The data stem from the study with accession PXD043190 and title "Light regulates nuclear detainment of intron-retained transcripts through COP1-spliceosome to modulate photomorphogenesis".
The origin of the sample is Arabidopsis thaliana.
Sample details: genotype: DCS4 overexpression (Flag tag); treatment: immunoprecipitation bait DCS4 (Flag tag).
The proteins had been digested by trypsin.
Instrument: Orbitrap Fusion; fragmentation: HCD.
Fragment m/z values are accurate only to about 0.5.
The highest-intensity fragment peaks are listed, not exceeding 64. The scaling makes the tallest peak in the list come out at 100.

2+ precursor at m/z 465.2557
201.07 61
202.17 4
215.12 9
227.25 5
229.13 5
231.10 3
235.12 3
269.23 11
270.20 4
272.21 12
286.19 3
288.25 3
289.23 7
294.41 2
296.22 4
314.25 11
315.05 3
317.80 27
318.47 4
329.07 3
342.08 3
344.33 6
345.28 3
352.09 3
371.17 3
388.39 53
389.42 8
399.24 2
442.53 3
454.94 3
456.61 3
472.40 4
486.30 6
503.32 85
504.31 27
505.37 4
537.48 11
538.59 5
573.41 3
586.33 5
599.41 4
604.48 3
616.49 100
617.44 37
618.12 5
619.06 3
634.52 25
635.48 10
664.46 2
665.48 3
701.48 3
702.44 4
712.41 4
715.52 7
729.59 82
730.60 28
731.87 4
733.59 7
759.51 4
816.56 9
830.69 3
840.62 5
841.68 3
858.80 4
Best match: AEIIDVNR, probability 99%
PTMs: none | Elemental formula: C39H68N12O14 | Monoisotopic mass: 928.4978 Da | Bonds covered: 5 of 7 | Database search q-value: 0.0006 | Neutral mass: 928.497 Da
Fragment ions:
y2 289.23
y3 388.39
y4 503.32
y5 616.49
y6 729.59
b2 201.07
b3 314.25
y2-NH3 272.21
y4-NH3 486.30
y5-NH3 599.41
y7-H2O 840.62
b3-H2O 296.22
a3 286.19
y3 M+1 389.42
y4 M+1 504.31
y5 M+1 617.44
y6 M+1 730.60
y7-H2O M+1 841.68